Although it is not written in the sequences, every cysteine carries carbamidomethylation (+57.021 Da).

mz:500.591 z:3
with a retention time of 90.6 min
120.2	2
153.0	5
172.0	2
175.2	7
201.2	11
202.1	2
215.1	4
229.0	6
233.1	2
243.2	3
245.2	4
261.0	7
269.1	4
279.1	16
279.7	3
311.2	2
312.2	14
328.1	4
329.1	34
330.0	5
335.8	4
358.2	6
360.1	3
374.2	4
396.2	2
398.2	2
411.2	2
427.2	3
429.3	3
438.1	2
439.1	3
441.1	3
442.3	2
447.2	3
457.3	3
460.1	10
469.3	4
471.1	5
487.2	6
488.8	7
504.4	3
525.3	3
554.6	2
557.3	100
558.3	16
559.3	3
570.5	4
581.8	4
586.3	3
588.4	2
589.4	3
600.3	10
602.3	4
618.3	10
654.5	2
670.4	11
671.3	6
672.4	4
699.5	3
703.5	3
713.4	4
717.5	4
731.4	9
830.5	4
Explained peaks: 175.2 -> y1, 329.1 -> y3, 460.1 -> y4, 557.3 -> y5, 279.1 -> y5++, 670.4 -> y6, 335.8 -> y6++, 261.0 -> b2, 374.2 -> b3, 618.3 -> b5, 731.4 -> b6, 830.5 -> b7, 311.2 -> y3-H2O, 312.2 -> y3-NH3, 600.3 -> b5-H2O, 713.4 -> b6-H2O, 233.1 -> a2, 558.3 -> y5 M+1, 671.3 -> y6 M+1
Best hit: MEIEDLVLPMPGR (confidence 99%)
Modified residues: none
Formula: C65H110N16O20S2
Share of listed intensity explained: 62%
Bond coverage: 9 of 12
Protein: UDP-N-acetylmuramate--L-alanine ligase (murC, A9VWV4)
Location: 273-285
Taxon: Methylorubrum extorquens
Measured neutral mass: 1498.751 Da

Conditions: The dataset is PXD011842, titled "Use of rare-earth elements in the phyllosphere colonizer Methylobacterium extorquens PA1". Biological source: Methylorubrum extorquens PA1. Experimental condition: strain: PA1; material: bacterial cells. Digestion enzyme: trypsin. Fragmentation by HCD; spectra measured on Orbitrap Fusion. Expect fragment mass errors of up to 0.5 m/z.